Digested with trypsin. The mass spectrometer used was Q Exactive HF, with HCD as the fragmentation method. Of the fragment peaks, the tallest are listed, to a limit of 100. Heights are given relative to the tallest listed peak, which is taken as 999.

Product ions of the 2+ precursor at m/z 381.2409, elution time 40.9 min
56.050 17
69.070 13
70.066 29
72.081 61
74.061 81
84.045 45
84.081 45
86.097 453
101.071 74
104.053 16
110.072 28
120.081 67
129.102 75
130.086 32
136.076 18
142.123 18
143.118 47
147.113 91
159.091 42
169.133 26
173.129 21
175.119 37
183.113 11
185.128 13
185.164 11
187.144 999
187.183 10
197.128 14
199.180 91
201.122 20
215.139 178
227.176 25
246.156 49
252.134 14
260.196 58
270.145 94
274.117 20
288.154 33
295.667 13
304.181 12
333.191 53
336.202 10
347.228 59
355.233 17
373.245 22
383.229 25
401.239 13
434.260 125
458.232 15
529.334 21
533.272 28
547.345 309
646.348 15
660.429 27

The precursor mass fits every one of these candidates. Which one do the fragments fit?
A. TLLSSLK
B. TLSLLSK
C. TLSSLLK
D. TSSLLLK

Best fit: A
Matches (b and y ions) = 7 for A, 5 for B, 5 for C and 3 for D.

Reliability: very strong
Identified fragments:
187.144  a2
86.097  L/I immonium
547.345  y5
215.139  b2
434.260  y4
270.145  internal LSS-H2O
199.180  internal LL-CO
147.113  y1
74.061  a1
129.102  y1-H2O
347.228  y3
260.196  y2
84.081  K-NH3 immonium
288.154  internal LSS
130.086  y1-NH3
660.429  y6
227.176  internal LL
529.334  y5-H2O
173.129  internal LS-CO
201.122  internal LS
197.128  b2-H2O
401.239  internal LLSS
183.113  internal LS-H2O